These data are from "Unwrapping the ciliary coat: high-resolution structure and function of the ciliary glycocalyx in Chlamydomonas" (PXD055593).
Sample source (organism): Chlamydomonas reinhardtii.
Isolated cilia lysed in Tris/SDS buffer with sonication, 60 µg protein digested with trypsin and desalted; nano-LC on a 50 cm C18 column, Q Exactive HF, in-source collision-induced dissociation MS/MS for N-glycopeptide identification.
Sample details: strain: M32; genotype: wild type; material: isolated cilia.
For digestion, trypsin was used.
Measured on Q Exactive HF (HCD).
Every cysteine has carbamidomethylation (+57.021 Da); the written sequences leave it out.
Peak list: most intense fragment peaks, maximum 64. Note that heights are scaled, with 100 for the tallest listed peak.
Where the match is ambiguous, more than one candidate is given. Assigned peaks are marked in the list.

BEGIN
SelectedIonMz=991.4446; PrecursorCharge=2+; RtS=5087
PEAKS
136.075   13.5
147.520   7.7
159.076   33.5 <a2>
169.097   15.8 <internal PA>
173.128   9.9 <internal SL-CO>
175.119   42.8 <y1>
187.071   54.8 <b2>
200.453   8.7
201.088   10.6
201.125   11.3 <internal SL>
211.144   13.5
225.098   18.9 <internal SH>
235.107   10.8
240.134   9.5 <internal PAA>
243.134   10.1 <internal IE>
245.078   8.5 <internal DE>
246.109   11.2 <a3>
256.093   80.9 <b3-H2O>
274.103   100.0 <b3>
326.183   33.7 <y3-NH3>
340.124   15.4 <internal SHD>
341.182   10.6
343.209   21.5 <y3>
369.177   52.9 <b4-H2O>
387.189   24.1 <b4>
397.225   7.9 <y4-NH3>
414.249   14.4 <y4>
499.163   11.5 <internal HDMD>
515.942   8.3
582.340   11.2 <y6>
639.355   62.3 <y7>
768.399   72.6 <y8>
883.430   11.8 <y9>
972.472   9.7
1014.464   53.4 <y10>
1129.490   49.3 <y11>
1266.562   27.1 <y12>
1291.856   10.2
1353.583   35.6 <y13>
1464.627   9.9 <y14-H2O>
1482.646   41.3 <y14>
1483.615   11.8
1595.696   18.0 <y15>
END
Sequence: DASLIESHDMDEGPAAPAR (0.90)
Molecular formula: C81H128N24O32S
Intensity explained: 89%
Bond coverage: 15 of 18
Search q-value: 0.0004
Organism: Chlamydomonas reinhardtii
Order not fixed by the main ion series: D1-A2, P14-A15, P17-A18